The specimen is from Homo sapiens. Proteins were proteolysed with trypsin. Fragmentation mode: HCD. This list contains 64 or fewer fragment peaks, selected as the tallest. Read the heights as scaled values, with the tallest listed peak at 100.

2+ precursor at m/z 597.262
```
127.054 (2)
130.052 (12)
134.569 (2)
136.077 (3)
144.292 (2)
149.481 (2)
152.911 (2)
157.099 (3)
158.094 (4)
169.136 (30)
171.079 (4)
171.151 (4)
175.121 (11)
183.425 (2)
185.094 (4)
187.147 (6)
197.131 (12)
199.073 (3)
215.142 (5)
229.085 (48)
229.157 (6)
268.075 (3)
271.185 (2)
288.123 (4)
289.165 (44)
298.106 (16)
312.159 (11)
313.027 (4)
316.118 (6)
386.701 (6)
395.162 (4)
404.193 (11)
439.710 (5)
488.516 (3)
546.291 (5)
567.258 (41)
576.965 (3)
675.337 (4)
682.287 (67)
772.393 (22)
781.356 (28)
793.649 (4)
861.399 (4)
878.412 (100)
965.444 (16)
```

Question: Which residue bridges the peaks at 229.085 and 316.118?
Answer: Observed difference: 87.033. Matching residue: serine (S). Residue mass: 87.032.

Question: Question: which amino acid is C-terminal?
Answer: That is arginine (R).

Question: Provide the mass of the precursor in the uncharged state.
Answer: Subtract 1.00728 from the m/z and multiply the result by 2: 1192.509 Da.

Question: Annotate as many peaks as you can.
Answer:
y1+ +R: 175.12
y3+ +GG: 289.17
y4+ +D: 404.19
y5+ +Y: 567.26
y6+ +D: 682.29
y7+ +V: 781.36
y8+ +P: 878.41
y8++: 439.71
y9+ +S: 965.44
b2+ +(+42.01)-GE: 229.09
b3+ +S: 316.12
y1-NH3+: 158.09
b3-H2O+: 298.11
b4-H2O+: 395.16
a3+: 288.12
internal SP-CO: 157.10
internal PV-CO: 169.14
internal SP: 185.09
internal PV: 197.13
internal PVD: 312.16
imm(Y): 136.08

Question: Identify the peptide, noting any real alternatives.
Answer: (+42.01)-GESPVDYDGGR (confidence 99%)

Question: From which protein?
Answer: Protein disulfide-isomerase A6 (PDIA6, Q15084), residues 246 to 256.

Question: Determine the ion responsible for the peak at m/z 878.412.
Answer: m/z 878.412: y8+, the last 8 residues (PVDYDGGR), charge 1+.